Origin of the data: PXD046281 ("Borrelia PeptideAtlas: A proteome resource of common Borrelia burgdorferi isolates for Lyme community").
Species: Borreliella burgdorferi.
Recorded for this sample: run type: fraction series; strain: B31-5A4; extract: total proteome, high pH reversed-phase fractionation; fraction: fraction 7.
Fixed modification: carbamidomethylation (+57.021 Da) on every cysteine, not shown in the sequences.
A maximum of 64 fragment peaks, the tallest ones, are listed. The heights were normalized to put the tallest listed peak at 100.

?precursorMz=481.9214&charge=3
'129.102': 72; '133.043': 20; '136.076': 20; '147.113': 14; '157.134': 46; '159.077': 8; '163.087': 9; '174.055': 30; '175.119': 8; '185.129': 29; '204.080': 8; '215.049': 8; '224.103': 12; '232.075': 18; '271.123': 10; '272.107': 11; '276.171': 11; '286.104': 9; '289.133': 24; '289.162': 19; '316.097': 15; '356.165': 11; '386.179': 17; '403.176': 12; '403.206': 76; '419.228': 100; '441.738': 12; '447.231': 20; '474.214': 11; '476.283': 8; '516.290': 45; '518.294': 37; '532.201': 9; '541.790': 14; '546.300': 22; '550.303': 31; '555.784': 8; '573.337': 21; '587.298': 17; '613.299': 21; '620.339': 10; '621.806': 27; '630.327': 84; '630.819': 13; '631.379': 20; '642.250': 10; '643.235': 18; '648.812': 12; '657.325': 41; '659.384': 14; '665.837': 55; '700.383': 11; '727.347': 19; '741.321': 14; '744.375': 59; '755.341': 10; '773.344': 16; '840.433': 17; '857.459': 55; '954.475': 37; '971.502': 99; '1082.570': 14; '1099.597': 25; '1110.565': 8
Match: IACKNLNNINRN, confident, 99%
Modified residues: only the fixed ones
Chemical formula: C58H102N22O19S
Theoretical neutral mass: 1442.7412 Da
Error: +0.8 ppm
Measured neutral mass: 1442.742 Da
Order not shown by the fragments: R11-N12
Annotated peaks:
'129.102': 72 unknown; '133.043': 20 Imm-C(cam); '136.076': 20 unknown; '147.113': 14 unknown; '157.134': 46 a2; '159.077': 8 unknown; '163.087': 9 unknown; '174.055': 30 unknown; '175.119': 8 unknown; '185.129': 29 b2; '204.080': 8 internal-AC-CO; '215.049': 8 unknown; '224.103': 12 unknown; '232.075': 18 internal-AC; '271.123': 10 unknown; '272.107': 11 unknown; '276.171': 11 unknown; '286.104': 9 unknown; '289.133': 24 internal-CK; '289.162': 19 y2; '316.097': 15 unknown; '356.165': 11 unknown; '386.179': 17 y3-NH3; '403.176': 12 internal-CKN; '403.206': 76 y3; '419.228': 100 unknown; '441.738': 12 unknown; '447.231': 20 unknown; '474.214': 11 internal-ACKN; '476.283': 8 unknown; '516.290': 45 y4; '518.294': 37 unknown; '532.201': 9 unknown; '541.790': 14 y9-NH3++; '546.300': 22 unknown; '550.303': 31 y9++; '555.784': 8 unknown; '573.337': 21 unknown; '587.298': 17 b5; '613.299': 21 unknown; '620.339': 10 unknown; '621.806': 27 y10-NH3++; '630.327': 84 y5; '630.819': 13 unknown; '631.379': 20 unknown; '642.250': 10 unknown; '643.235': 18 unknown; '648.812': 12 unknown; '657.325': 41 y11-NH3++; '659.384': 14 unknown; '665.837': 55 y11++; '700.383': 11 b6; '727.347': 19 y6-NH3; '741.321': 14 unknown; '744.375': 59 y6; '755.341': 10 unknown; '773.344': 16 unknown; '840.433': 17 y7-NH3; '857.459': 55 y7; '954.475': 37 y8-NH3; '971.502': 99 y8; '1082.570': 14 y9-NH3; '1099.597': 25 y9; '1110.565': 8 unknown